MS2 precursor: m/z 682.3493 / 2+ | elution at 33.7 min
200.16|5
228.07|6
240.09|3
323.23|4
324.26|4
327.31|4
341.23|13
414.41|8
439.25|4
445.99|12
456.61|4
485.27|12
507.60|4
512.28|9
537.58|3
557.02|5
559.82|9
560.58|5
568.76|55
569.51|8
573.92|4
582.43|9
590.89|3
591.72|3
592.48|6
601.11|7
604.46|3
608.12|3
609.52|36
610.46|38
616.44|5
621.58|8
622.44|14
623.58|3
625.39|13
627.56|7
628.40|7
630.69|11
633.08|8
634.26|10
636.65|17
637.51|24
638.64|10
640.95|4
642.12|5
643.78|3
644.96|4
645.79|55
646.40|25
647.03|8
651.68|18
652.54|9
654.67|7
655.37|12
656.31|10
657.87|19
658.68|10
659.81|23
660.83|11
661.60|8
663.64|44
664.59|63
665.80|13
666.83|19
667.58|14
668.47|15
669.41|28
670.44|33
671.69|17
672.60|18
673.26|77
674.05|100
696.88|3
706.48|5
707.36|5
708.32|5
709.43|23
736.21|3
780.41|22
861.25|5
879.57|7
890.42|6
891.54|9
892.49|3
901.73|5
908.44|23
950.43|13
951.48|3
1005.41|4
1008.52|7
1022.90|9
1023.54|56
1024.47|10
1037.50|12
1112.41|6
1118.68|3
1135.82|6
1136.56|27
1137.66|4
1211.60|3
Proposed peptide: NLLDQASHASSSK[Label:13C(6)] (99%)
Mods: a heavy SILAC label on K13
Chemical formula: C49[13C]6H92N18O22
Error: +0.4 ppm
Share of listed intensity explained: 32%
Cleavages seen: 12 of 12
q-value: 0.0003
Source protein: Transient receptor potential cation channel subfamily M member 4 (Trpm4, Q7TN37)
Location: 476-488
Taxon: Mus musculus
Neutral mass: 1362.684 Da
Order not fixed by the main ion series: none
Fragment assignments: 240.09: y2 +SK[Label:13C(6)], 327.31: y3 +S, 485.27: y5 +AS, 622.44: y6 +H, 709.43: y7 +S, 780.41: y8 +A, 908.44: y9 +Q, 1023.54: y10 +D, 512.28: y10²⁺, 1136.56: y11 +L, 568.76: y11²⁺, 625.39: y12²⁺ +L, 228.07: b2 +NL, 341.23: b3 +L, 655.37: b6 +DQA, 879.57: b8 +SH, 950.43: b9 +A, 1037.50: b10 +S, 1211.60: b12 +SS, 890.42: y9-H2O, 1005.41: y10-H2O, 323.23: b3-H2O, 324.26: b3-NH3, 439.25: b4-NH3, 200.16: a2, 673.26: p-H2O²⁺, 623.58: y6+i, 951.48: b9+i, 1024.47: y10+i, 1137.66: y11+i

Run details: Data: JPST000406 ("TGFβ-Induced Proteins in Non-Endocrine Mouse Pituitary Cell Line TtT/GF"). The sample is from Mus musculus. Sample conditions: strain: TtT/GF; material: cultured cells; silac mix: vehicle (light) and SB431542 TGFβ receptor I inhibitor (heavy); fraction: fraction 14. The protein sample was treated with trypsin for digestion. Acquired on LTQ Orbitrap. The fragment scans are low resolution (about ±0.5 m/z).